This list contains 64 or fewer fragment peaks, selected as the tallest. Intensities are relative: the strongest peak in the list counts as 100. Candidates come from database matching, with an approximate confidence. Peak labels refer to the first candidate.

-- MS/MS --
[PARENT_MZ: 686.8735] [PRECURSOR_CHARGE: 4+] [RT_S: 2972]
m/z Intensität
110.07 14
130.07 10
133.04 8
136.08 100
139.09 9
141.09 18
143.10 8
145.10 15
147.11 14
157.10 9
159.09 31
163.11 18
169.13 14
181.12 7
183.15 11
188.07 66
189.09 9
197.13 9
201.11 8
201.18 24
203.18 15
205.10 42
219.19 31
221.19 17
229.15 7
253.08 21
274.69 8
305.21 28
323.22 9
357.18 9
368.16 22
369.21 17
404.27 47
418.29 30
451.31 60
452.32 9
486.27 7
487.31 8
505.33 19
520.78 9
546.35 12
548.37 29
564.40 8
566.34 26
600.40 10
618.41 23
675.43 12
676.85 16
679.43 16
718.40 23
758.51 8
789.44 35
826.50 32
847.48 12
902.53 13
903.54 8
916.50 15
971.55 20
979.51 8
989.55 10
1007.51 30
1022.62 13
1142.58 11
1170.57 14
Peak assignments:
451.31	y1 +K(+304.21)
566.34	y2 +D
679.43	y3 +L
826.50	y4 +F
1022.62	y6 +PV
418.29	b1 +(+304.21)-L
546.35	b2 +Q
718.40	b4 +GD
789.44	b5 +A
902.53	b6 +L
989.55	b7 +S
971.55	b7-H2O
357.18	int GDAL
136.08	Y immonium
Likeliest peptide: (+304.21)-LQGDALSVGGYENNPVFLDK(+304.21), 99%
Mods: an iTRAQ 8-plex tag on the N-terminus and an iTRAQ 8-plex tag on K20 | Formula: C109[13C]14H194N30[15N]2O38 | Calculated monoisotopic mass: 2743.4642 Da | Error: +0.2 ppm | Explained intensity: 33% | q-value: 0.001 | Protein's organism: Penaeus vannamei | Order not fixed by the main ion series: G3-D4, V8-N14, P15-V16

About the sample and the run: organism=Penaeus vannamei. Sample details: material: hepatopancreas; treatment: white spot syndrome virus infection; time: 12 h post infection. Protein cleavage by trypsin. Which instrument? Q Exactive HF.